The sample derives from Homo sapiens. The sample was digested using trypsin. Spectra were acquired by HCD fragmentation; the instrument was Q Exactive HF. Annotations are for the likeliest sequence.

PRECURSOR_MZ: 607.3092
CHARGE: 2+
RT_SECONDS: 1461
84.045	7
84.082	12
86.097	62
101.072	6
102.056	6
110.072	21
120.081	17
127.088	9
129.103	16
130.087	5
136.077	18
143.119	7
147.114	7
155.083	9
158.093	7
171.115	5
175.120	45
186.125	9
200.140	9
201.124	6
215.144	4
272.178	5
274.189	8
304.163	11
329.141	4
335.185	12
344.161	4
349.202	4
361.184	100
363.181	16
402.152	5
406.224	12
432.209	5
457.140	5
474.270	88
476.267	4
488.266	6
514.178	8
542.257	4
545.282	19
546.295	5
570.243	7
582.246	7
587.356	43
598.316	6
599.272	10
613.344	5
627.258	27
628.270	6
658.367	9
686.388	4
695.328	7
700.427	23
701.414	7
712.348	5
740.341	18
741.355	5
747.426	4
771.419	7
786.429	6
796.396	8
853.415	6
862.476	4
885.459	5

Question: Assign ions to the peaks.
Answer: 175.120 y1 +R, 304.163 y2 +E, 361.184 y3 +G, 474.270 y4 +L, 587.356 y5 +L, 700.427 y6 +L, 155.083 b2 +GP, 363.181 b4 +AH, 514.178 b5 +C[Trioxidation], 627.258 b6 +L, 740.341 b7 +L, 853.415 b8 +L, 158.093 y1-NH3, 344.161 y3-NH3, 127.088 a2, 335.185 a4, 712.348 a7, 143.119 internal LG-CO, 171.115 internal LG, 84.045 imm. E-H2O, 86.097 imm. L/I, 102.056 imm. E, 110.072 imm. H

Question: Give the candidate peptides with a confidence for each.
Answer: {"GPAHC[Trioxidation]LLLGER": 0.90}

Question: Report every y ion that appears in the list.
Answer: y1, y2, y3, y4, y5 and y6.

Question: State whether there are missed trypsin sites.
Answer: No missed cleavages.

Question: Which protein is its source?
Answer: Nicotinate-nucleotide pyrophosphorylase [carboxylating] (QPRT, Q15274), residues 92 to 102.